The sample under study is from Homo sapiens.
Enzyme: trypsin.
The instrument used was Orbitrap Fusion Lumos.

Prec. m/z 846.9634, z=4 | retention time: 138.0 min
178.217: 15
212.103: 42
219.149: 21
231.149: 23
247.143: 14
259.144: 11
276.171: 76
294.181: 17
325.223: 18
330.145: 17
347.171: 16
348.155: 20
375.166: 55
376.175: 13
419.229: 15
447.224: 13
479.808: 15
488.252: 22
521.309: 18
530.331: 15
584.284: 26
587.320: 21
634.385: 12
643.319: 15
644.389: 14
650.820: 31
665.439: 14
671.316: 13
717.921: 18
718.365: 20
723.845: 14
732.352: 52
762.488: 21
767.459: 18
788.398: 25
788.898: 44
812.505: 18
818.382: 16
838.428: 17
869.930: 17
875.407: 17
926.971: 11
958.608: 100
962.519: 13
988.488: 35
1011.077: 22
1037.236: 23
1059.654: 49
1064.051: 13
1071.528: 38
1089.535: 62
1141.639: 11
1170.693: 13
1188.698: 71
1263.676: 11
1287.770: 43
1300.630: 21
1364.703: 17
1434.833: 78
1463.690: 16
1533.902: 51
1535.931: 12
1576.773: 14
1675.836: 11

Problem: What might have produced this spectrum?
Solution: FKPSYVHSFGLTPNYIVFVETPVKINLFK [99%]

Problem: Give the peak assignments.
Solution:
m/z 212.103: internal PN
m/z 219.149: internal VF-CO
m/z 247.143: internal VF
m/z 259.144: b_2-NH3
m/z 276.171: b_2
m/z 294.181: y_2
m/z 325.223: internal PVK
m/z 330.145: internal PSY-H2O
m/z 348.155: internal PSY
m/z 375.166: internal PNY
m/z 419.229: internal FGLT
m/z 447.224: internal PSYV
m/z 479.808: y_8++
m/z 488.252: internal PNYI
m/z 521.309: y_4
m/z 530.331: y_9++
m/z 584.284: internal PSYVH
m/z 587.320: internal PNYIV
m/z 634.385: y_5
m/z 644.389: y_11++
m/z 665.439: internal PVKINL
m/z 671.316: internal PSYVHS
m/z 717.921: y_12++
m/z 762.488: y_6
m/z 767.459: y_13++
m/z 788.398: b_14++
m/z 788.898: b_14++ isotope
m/z 869.930: b_15++
m/z 958.608: y_8
m/z 1011.077: y_17++
m/z 1037.236: y_27+++
m/z 1059.654: y_9
m/z 1170.693: y_10-H2O
m/z 1188.698: y_10
m/z 1287.770: y_11
m/z 1364.703: b_12
m/z 1434.833: y_12
m/z 1533.902: y_13

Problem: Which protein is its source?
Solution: Retinoid isomerohydrolase (RPE65, Q16518), residues 235 to 263.

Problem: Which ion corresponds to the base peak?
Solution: Peak m/z 958.608 -> y_8: the last 8 residues (PVKINLFK), charge 1+.